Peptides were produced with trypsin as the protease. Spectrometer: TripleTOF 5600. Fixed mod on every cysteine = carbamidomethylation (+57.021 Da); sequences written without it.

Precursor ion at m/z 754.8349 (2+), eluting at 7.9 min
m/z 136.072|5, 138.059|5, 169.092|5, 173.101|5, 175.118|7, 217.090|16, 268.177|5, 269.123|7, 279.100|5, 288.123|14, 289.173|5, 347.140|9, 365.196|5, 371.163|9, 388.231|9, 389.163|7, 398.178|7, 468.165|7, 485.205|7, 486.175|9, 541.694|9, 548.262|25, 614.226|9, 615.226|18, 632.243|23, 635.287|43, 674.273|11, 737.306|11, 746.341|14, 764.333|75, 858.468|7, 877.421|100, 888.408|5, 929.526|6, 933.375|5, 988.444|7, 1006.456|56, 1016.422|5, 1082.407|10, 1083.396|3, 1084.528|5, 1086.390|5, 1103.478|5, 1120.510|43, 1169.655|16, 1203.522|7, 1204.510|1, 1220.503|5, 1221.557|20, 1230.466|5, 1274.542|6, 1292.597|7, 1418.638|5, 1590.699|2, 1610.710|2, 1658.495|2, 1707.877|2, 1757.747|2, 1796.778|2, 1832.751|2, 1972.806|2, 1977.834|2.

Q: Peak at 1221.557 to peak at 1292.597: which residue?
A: Gap: 71.040 | Match: alanine (A) | Residue mass: 71.037

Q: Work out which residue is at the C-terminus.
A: R, arginine.

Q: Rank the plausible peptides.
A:
  TDATNELESCVNR, probability 0.99

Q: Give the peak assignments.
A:
ion	m/z
y1+	175.118
b3+	288.123
SCV internal	347.140
b4-H2O+	371.163
y3+	388.231
b4+	389.163
b5-H2O+	485.205
b5-NH3+	486.175
y4+	548.262
b6-NH3+	615.226
b6+	632.243
y5+	635.287
y6+	764.333
y7+	877.421
y8-H2O+	988.444
y8+	1006.456
y9-NH3+	1103.478
y9+	1120.510
y10-H2O+	1203.522
y10-NH3+	1204.510
b11+	1220.503
y10+	1221.557
y11+	1292.597

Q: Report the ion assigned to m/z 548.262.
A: You are looking at y4+ at m/z 548.262, which corresponds to the last 4 residues (CVNR), charge 1+.